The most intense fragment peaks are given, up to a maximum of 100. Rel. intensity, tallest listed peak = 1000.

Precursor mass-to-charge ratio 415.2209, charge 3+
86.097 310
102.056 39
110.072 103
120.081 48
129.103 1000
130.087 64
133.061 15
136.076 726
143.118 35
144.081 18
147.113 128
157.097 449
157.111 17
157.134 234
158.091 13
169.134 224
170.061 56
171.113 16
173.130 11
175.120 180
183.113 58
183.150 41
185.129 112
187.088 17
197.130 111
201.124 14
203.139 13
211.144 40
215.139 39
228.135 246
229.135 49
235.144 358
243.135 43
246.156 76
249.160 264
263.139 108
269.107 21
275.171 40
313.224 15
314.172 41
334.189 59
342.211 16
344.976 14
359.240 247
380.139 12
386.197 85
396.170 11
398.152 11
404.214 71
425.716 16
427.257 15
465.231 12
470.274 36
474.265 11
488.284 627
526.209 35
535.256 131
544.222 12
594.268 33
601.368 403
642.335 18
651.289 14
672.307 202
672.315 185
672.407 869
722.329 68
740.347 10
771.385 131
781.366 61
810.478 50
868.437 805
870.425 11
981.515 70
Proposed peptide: VYLPVHMEGAK
Confidence in the match: confident
Mods: none | Chemical formula: C57H90N14O15S | Theoretical neutral mass: 1242.6431 Da | Explained intensity: 46% | Bonds covered: 8 of 10
Interpreted peaks: {"147.11": "y(1)", "275.17": "y(3)", "404.21": "y(4)", "535.26": "y(5)", "672.32": "y(6)", "771.39": "y(7)", "386.20": "y(7)^2", "868.44": "y(8)", "981.52": "y(9)", "263.14": "b(2)", "129.10": "y(1)-18", "130.09": "y(1)-17", "201.12": "y(2)-17", "425.72": "y(8)-18^2", "235.14": "a(2)", "334.19": "internal PVH", "380.14": "internal HME-18", "398.15": "internal HME", "465.23": "internal PVHM", "594.27": "internal PVHME", "651.29": "internal PVHMEG", "86.10": "Imm-L/I", "102.06": "Imm-E", "110.07": "Imm-H", "136.08": "Imm-Y"}

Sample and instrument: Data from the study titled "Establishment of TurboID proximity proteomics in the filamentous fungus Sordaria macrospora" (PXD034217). Derived from Sordaria macrospora. Mycelium ground in liquid nitrogen, lysed, SDS-denatured; biotinylated proteins enriched on Strep-Tactin Sepharose, short SDS-PAGE, in-gel trypsin digest, C18 StageTips; nanoLC C18 50 cm, Q Exactive HF, HCD, label-free quantification (MaxQuant). The sample: material: mycelium; medium: Sordaria Westergaard's medium with 50 nM biotin and 40 mg/L arginine; time: 4 days growth; treatment: biotin boost 10 µM, 30 min; extract: biotin affinity purification (Strep-Tactin). Enzymatic digestion was performed using trypsin. Instrument | Q Exactive HF. The peak lists were processed by MaxQuant, which moves fragments of known charge to their 1+ m/z.